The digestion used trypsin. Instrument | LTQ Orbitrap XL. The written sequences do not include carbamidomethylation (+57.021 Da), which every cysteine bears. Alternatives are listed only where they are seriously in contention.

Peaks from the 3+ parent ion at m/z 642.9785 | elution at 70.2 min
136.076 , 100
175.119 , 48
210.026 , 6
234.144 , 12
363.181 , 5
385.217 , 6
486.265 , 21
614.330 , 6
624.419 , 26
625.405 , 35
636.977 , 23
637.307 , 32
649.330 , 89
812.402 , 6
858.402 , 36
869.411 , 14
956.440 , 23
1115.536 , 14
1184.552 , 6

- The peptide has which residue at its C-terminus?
  Lysine, symbol K.

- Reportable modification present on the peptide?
  No, there is none to report.

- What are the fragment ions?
  234.144 → y(2)
614.330 → y(5)
858.402 → y(7)
1115.536 → y(10)
385.217 → b(3)
486.265 → b(4)
649.330 → b(5)
812.402 → b(6)
869.411 → b(7)
956.440 → b(8)
1184.552 → b(10)
363.181 → y(6)-H2O++
636.977 → parent-H2O+++
637.307 → parent-NH3+++
136.076 → imm Y

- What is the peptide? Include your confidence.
  RIDTYYGSLDEHDKSK (0.99)